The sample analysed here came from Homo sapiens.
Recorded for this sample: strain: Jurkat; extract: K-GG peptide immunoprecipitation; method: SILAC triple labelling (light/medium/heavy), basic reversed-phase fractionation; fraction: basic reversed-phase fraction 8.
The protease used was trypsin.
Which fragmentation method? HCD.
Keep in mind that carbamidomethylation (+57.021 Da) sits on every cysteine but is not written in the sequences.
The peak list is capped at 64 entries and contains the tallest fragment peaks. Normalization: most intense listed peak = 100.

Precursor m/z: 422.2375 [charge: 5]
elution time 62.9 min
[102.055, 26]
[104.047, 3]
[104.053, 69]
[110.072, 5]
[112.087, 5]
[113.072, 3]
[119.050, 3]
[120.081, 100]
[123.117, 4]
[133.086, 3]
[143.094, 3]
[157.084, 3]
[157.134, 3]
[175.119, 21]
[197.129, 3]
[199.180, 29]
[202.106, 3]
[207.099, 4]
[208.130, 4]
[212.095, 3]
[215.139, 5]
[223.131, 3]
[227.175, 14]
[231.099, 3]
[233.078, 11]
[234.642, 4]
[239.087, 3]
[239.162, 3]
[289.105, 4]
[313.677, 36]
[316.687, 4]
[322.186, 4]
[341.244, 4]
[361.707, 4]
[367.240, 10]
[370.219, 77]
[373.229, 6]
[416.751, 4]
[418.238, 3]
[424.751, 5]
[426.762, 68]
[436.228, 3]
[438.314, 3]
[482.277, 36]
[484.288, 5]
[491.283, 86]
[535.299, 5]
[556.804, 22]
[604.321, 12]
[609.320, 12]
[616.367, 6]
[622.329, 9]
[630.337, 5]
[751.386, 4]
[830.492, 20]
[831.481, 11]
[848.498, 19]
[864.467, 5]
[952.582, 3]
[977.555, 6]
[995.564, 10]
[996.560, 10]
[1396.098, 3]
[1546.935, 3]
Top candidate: LLALHNVSFMELLSAHRR
Probability: 99%
Mods: none
Precursor mass error: -0.4 ppm
Intensity explained: 80%
Backbone bonds with an ion: 9 of 17
Protein match: Protein PML (PML, P29590)
Residues: 797-814
Annotated peaks: 102.055 = immonium E; 104.053 = immonium M; 110.072 = immonium H; 112.087 = immonium R-NH3; 120.081 = immonium F; 175.119 = y1; 199.180 = a2; 227.175 = b2; 234.642 = y3++; 313.677 = y5++; 322.186 = ALH internal; 361.707 = y6-NH3++; 370.219 = y6++; 424.751 = b8++; 426.762 = y7++; 436.228 = ALHN internal; 482.277 = y8-H2O++; 491.283 = y8++; 556.804 = y9++; 609.320 = y5-NH3; 630.337 = y10++; 830.492 = b8-H2O; 848.498 = b8; 977.555 = b9-H2O; 995.564 = b9; 996.560 = b9 isotope